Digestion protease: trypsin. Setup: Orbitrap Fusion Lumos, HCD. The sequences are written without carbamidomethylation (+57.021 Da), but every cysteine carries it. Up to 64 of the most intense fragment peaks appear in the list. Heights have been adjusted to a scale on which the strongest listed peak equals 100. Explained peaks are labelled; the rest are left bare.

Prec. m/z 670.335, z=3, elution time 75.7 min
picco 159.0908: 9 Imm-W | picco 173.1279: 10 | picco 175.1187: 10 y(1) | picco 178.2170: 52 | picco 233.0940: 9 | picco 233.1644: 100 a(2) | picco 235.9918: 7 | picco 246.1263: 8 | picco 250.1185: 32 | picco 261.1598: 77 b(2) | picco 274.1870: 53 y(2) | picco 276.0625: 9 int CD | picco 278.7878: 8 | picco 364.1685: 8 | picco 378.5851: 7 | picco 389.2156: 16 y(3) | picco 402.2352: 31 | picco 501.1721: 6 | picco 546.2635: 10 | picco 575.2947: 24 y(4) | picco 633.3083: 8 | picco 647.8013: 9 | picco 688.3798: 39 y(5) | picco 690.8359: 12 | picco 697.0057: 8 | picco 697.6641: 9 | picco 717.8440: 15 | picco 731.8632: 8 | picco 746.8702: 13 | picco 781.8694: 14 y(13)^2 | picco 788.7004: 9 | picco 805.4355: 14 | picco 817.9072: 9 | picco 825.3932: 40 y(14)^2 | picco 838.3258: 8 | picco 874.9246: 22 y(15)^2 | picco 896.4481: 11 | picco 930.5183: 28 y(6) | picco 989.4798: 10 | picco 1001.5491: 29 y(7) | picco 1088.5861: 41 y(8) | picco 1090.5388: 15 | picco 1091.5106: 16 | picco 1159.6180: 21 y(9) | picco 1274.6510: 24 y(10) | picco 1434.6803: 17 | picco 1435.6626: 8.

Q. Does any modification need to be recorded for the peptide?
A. Yes. Present: a diglycine remnant of ubiquitin on K12.

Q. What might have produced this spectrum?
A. LFVSGACDASAK(gg)LWDVR
Estimated confidence: near certain, 99%